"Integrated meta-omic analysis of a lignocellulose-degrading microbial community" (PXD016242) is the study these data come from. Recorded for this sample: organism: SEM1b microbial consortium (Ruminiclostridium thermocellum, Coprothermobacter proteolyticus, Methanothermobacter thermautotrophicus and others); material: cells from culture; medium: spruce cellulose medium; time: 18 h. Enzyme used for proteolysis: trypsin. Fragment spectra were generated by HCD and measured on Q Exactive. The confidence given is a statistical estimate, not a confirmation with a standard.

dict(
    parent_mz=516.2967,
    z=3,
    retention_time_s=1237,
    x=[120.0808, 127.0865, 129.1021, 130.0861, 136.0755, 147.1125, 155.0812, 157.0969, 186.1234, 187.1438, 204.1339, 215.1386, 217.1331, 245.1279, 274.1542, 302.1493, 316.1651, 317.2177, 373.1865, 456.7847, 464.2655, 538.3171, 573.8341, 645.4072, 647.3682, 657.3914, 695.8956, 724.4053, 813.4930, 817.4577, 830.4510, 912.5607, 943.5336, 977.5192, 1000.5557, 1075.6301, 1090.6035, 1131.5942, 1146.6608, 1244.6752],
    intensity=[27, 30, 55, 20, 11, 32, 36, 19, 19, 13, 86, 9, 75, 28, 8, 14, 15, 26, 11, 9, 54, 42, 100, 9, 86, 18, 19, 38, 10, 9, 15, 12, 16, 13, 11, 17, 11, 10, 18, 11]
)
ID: VGPFAYVRPGSVIGK
ID confidence: 0.99
Formula: C73H115N19O18 | Theoretical neutral mass: 1545.8667 Da | Precursor error: +1.0 ppm | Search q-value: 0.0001 | Protein's organism: Acetivibrio thermocellus | Observed mass: 1545.868 Da | Stretches of unproven order: P9-S11
Marked peaks:
m/z 120.0808: Imm-F
m/z 127.0865: internal GP-28
m/z 129.1021: a2
m/z 130.0861: y1-17
m/z 136.0755: Imm-Y
m/z 147.1125: y1
m/z 155.0812: internal GP
m/z 157.0969: b2
m/z 186.1234: y2-18
m/z 204.1339: y2
m/z 217.1331: internal PF-28
m/z 245.1279: internal PF
m/z 302.1493: internal GPF
m/z 316.1651: internal PFA
m/z 317.2177: y3
m/z 373.1865: internal GPFA
m/z 456.7847: y9^2
m/z 464.2655: y13^3
m/z 538.3171: y10^2
m/z 573.8341: y11^2
m/z 647.3682: y12^2
m/z 657.3914: y7
m/z 695.8956: y13^2
m/z 724.4053: y14^2
m/z 813.4930: y8
m/z 912.5607: y9
m/z 1075.6301: y10
m/z 1131.5942: b11
m/z 1146.6608: y11